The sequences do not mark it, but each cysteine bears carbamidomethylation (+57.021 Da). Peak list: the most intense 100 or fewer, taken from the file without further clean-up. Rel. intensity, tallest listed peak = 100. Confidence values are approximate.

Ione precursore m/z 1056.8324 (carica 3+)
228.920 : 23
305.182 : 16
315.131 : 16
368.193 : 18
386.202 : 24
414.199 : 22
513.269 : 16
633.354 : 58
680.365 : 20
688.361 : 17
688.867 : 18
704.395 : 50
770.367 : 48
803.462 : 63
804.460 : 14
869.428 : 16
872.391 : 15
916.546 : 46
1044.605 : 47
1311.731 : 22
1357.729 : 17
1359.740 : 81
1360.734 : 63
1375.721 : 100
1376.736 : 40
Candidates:
#1 AGADVVDAAVDSMSGMTSQPSM(+15.99)GAIVASLQGTK, about even, 45%
#2 AGADVVDAAVDSMSGM(+15.99)TSQPSMGAIVASLQGTK, less likely, 20%
#3 AGADVVDAAVDSM(+15.99)SGMTSQPSMGAIVASLQGTK, less likely, 20%
These differ only in where the modification sits.
Taxon: Caenorhabditis elegans
Matched peaks (best match): 305.182 [y3]; 315.131 [b4]; 386.202 [a5]; 414.199 [b5]; 513.269 [b6]; 633.354 [y6]; 688.361 [y14^2]; 688.867 [y14^2 13C]; 704.395 [y7]; 770.367 [b9]; 803.462 [y8]; 804.460 [y8 13C]; 869.428 [b10]; 916.546 [y9]; 1044.605 [y11]; 1311.731 [y14-CH4SO]; 1357.729 [y14-H2O]; 1375.721 [y14]; 1376.736 [y14 13C]

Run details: Biological source: Caenorhabditis elegans. Sample conditions: material: whole animals, neuronal proteins labelled by TurboID; genotype: pkc-1(nj3) loss of function; pan-neuronal TurboID; time: young adult; extract: streptavidin-enriched proteins, total peptides. Digestion of the proteins employed trypsin. These are HCD spectra acquired on Q Exactive HF.